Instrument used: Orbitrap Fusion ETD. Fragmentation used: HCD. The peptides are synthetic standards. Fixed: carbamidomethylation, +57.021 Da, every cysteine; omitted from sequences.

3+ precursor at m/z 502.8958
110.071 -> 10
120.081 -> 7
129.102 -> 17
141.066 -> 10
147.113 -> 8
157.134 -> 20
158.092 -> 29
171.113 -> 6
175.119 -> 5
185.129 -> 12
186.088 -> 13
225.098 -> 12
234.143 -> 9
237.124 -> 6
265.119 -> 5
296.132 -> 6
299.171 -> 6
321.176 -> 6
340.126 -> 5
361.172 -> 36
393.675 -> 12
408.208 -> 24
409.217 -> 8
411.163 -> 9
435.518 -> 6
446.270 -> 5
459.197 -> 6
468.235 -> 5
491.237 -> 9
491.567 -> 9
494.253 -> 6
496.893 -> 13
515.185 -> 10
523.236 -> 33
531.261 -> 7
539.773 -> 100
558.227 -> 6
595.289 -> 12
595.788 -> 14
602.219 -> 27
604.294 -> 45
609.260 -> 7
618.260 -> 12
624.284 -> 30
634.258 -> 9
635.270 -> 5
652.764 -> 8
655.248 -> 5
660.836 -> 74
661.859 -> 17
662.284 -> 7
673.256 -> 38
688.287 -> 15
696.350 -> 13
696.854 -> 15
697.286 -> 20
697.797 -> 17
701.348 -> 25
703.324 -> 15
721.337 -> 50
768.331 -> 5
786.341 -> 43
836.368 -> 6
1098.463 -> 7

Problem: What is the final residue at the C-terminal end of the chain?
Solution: Lysine (K).

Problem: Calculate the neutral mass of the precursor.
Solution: The calculation (m/z − 1.00728) × 3 returns 1505.666 Da.

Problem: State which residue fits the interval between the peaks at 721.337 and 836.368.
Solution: For a gap of 115.031, the match is aspartate (D), with residue mass 115.027.

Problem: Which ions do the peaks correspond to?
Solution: y1 +K = 147.11, y2 +S = 234.14, y3 +S = 321.18, y4 +S = 408.21, y5 +D = 523.24, y6 +T = 624.28, y7 +P = 721.34, y7++ = 361.17, y8 +D = 836.37, y10 +DF = 1098.46, y11++ +H = 618.26, b2 +IA = 185.13, b4 +SH = 409.22, b7 +DFD = 786.34, b7++ = 393.68, y1-H2O = 129.10, y7-H2O = 703.32, y11-H2O++ = 609.26, y13-H2O++ = 688.29, b7-H2O = 768.33, a2 = 157.13, prec-H2O+++ = 496.89, int SH = 225.10, int ASH = 296.13, int SHD = 340.13, int ASHD = 411.16, int HDFD = 515.19, immonium H = 110.07, immonium F = 120.08

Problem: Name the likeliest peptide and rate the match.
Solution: IASHDFDPTDSSSK (0.99)

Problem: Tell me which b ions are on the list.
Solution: b2, b4 and b7.

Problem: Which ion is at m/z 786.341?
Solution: Ion: b7. m/z: 786.341. Corresponds to the first 7 residues (IASHDFD), charge 1+.